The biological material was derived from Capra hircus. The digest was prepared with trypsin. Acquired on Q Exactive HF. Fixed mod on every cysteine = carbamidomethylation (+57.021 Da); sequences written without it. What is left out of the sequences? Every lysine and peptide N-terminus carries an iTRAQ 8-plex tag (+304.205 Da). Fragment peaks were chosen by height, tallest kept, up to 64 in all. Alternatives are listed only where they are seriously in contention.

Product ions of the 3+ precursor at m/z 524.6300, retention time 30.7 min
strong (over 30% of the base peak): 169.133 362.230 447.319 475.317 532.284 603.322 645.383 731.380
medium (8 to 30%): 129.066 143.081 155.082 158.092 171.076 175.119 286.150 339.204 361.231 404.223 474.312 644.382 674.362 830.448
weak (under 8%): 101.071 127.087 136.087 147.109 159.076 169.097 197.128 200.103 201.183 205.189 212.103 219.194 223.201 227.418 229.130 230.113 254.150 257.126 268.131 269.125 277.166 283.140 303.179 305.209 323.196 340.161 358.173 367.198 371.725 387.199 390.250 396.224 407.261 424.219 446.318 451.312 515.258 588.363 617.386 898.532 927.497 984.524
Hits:
1. GIP(ox)GPVGAAGATGAR (prob. 0.90)
PTMs: oxidation on P3
Error: -3.3 ppm
Share of listed intensity explained: 84%
Cleavages seen: 12 of 14
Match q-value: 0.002
Stretches of unproven order: G10-A11, G13-A14
Fragment ions: 101.071 -> int. GA-CO, 127.087 -> int. GP-CO, 129.066 -> int. GA, 143.081 -> int. AA, 155.082 -> int. GP, 158.092 -> y1-NH3, 159.076 -> int. TG, 169.133 -> int. PV-CO, 171.076 -> int. P(ox)G, 175.119 -> y1, 197.128 -> int. PV, 200.103 -> int. GAA, 212.103 -> int. GAT-H2O, 229.130 -> y2-NH3, 230.113 -> int. GAT, 254.150 -> int. GPV, 257.126 -> int. GAAG, 268.131 -> int. P(ox)GP, 286.150 -> y3-NH3, 303.179 -> y3, 362.230 -> b1, 367.198 -> int. P(ox)GPV, 387.199 -> y4-NH3, 396.224 -> int. PVGAA, 404.223 -> y4, 424.219 -> int. P(ox)GPVG, 447.319 -> a2, 475.317 -> b2, 515.258 -> y6-NH3, 532.284 -> y6, 588.363 -> b3, 603.322 -> y7, 645.383 -> b4, 674.362 -> y8, 731.380 -> y9, 830.448 -> y10, 898.532 -> b7, 927.497 -> y11, 984.524 -> y12